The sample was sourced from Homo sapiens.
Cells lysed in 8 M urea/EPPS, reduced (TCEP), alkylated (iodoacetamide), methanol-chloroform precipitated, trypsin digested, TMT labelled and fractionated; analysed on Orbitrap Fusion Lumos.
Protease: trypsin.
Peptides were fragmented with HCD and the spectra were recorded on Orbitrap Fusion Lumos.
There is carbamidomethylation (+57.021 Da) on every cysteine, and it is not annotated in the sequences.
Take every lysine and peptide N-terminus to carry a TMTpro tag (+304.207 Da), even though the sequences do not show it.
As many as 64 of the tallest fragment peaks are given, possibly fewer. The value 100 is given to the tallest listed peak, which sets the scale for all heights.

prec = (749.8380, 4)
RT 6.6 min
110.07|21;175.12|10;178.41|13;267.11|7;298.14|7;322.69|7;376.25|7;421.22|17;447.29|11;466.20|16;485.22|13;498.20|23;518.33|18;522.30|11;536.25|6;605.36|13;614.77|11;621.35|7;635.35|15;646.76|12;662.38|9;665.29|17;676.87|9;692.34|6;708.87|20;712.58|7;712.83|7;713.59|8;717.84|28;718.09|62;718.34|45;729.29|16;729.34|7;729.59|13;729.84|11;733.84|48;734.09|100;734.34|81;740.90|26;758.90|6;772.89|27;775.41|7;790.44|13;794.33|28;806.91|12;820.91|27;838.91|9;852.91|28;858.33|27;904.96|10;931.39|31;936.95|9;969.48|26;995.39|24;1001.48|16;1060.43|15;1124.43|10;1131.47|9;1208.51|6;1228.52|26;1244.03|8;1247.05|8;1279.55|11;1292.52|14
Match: AAASGQPRPEM(ox)QCPAEHEEDM(ox)YR - 0.99
Mods: oxidation on M11 and oxidation on M21; Elemental formula: C116[13C]7H191N35[15N]2O44S3; Theoretical neutral mass: 2995.3183 Da; Error: +1.5 ppm; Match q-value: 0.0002; Species: Homo sapiens; Order not fixed by the main ion series: P7-R8, P9-E10, P14-A15, E19-D20, M21-Y22
Fragment matches: 110.07 (H immonium), 175.12 (y1), 298.14 (internal PAE), 376.25 (b1), 421.22 (y3-CH4SO), 447.29 (b2), 466.20 (y7-CH4SO²⁺), 485.22 (y3), 498.20 (y7²⁺), 518.33 (b3), 522.30 (b8²⁺), 536.25 (y4-CH4SO), 605.36 (b4), 614.77 (y10-CH4SO²⁺), 635.35 (b10²⁺), 646.76 (y10²⁺), 662.38 (b5), 665.29 (y5-CH4SO), 708.87 (b11²⁺), 729.29 (y5), 733.84 (prec-CH4SO⁴⁺), 734.09 (prec-CH4SO⁴⁺+i), 734.34 (prec-CH4SO⁴⁺+2i), 772.89 (b12²⁺), 790.44 (b6), 794.33 (y6-CH4SO), 852.91 (b13²⁺), 858.33 (y6), 931.39 (y7-CH4SO), 936.95 (b15²⁺), 995.39 (y7), 1001.48 (b16²⁺), 1060.43 (y8-CH4SO), 1124.43 (y8), 1131.47 (y9-CH4SO), 1228.52 (y10-CH4SO), 1292.52 (y10)